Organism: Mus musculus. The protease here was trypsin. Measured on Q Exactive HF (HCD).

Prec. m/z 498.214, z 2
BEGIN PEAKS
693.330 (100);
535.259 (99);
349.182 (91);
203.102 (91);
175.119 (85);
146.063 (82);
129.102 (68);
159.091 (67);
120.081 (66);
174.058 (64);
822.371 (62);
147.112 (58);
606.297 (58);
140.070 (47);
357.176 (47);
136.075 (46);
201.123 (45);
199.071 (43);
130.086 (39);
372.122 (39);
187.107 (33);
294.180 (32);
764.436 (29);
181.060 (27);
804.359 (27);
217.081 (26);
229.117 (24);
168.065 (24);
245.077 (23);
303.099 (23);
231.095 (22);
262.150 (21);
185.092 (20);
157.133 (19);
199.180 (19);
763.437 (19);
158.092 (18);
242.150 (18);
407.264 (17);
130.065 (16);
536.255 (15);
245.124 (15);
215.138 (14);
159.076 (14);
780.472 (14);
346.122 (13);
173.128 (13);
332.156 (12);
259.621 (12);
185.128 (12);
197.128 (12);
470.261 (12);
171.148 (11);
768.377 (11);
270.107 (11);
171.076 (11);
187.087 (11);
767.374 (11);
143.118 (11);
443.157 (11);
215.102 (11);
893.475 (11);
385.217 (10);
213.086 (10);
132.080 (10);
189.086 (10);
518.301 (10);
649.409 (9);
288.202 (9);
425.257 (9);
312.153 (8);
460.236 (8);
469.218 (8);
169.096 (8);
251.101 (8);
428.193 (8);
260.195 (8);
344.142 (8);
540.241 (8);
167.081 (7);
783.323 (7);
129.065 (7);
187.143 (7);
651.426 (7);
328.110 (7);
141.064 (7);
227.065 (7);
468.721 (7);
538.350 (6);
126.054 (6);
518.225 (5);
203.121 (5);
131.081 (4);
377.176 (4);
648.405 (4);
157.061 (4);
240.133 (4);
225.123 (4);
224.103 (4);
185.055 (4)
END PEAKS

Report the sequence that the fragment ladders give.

The precursor sits at m/z 498.214 with charge 2+, so the neutral mass is 994.413 Da.

We read the y series from the C-terminus, starting from water plus a proton (19.018):
y1 175.119: +156.101 = R
y2 262.150: +87.031 = S
y3 349.182: +87.032 = S
y4 535.259: +186.077 = W
y5 606.297: +71.038 = A
y6 693.330: +87.033 = S
y7 822.371: +129.041 = E
Final y -> MH+: 173.05 = M with the terminal +42.01

In the b series, reading runs from the N-terminus and begins at a proton (1.007):
b1 174.058: +173.051 = M with the terminal +42.01
b2 303.099: +129.041 = E

Matched to (+42.01)-MESAWSSR, 994.418 Da calc.

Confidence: secure
Annotation:
mz,ion
693.330,y6
535.259,y4
349.182,y3
175.119,y1
146.063,a1
159.091,imm(W)
174.058,b1
822.371,y7
606.297,y5
372.122,b3-H2O
804.359,y7-H2O
303.099,b2
262.150,y2
158.092,y1-NH3
245.124,y2-NH3
332.156,y3-NH3
259.621,y4-NH3++
443.157,b4-H2O